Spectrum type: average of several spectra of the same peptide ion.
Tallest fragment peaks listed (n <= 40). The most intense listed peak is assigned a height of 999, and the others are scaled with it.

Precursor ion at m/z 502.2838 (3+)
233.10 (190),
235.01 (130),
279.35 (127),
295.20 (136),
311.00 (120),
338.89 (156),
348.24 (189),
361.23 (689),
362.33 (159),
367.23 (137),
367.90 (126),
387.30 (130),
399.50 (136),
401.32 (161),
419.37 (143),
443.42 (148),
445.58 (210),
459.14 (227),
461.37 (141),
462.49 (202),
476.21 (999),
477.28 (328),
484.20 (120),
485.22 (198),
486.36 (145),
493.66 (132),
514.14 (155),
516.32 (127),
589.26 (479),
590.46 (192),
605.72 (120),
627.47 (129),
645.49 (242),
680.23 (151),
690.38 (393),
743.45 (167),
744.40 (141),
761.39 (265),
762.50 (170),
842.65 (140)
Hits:
1. LSFLLAVATLN[+0.9840]GER	0.99
PTMs: deamidation on N11
From protein: Chromosome partition protein MukF (mukF, P60293)
Protein positions: 29-42
Organism: Escherichia coli
Residues the ladder does not order: L1-F3, L5-A6, G12-R14
Peak annotations:
295.20 y5²⁺
348.24 b3
361.23 y3
362.33 y3 13C
459.14 b9²⁺ or y4-NH3
461.37 b4
476.21 y4
477.28 y4 13C
589.26 y5
645.49 b6
690.38 y6
761.39 y7
762.50 y7 13C

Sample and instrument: Derived from Escherichia coli. The fragmentation method was HCD. The fragment scans are low resolution (about ±0.5 m/z).